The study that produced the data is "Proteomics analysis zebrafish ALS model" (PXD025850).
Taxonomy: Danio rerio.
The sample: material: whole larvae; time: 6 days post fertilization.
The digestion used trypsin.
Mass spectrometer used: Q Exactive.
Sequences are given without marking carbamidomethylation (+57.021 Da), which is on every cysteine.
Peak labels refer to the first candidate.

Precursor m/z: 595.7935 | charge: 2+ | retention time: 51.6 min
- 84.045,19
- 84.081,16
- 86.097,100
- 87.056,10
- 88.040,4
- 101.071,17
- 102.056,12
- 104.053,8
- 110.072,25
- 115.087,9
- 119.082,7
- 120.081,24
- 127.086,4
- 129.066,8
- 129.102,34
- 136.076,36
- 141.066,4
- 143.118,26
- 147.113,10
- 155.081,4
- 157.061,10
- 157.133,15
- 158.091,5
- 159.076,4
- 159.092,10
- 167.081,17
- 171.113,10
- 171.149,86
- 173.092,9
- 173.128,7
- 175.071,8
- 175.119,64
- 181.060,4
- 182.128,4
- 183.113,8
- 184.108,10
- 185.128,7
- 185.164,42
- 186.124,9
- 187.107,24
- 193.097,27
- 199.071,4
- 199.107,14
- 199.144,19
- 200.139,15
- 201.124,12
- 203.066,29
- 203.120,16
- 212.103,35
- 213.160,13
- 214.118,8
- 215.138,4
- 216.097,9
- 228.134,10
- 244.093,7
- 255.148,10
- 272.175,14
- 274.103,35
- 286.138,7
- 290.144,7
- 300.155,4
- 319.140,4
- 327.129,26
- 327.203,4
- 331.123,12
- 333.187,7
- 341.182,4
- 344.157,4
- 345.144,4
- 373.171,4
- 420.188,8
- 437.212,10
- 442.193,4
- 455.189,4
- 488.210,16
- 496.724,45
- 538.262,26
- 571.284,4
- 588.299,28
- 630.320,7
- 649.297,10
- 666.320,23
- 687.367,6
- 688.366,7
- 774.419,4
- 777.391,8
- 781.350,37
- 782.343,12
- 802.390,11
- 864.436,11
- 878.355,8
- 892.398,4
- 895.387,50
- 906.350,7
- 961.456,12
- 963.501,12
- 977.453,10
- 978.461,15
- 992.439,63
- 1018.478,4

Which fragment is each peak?
84.05 Imm-Q-NH3
87.06 Imm-N
88.04 Imm-D
101.07 Imm-Q
120.08 Imm-F
158.09 y1-NH3
171.15 a2
175.12 y1
199.14 b2
290.14 y2
327.13 internal PND
420.19 y3-NH3
437.21 y3
455.19 internal PNDQ
488.21 y8-NH3^2+
496.72 y8^2+
538.26 y4
649.30 y5-NH3
666.32 y5
781.35 y6
878.36 y7-NH3
895.39 y7
992.44 y8

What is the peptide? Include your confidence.
VVPNDQTFDR
Confidence in the match: 99%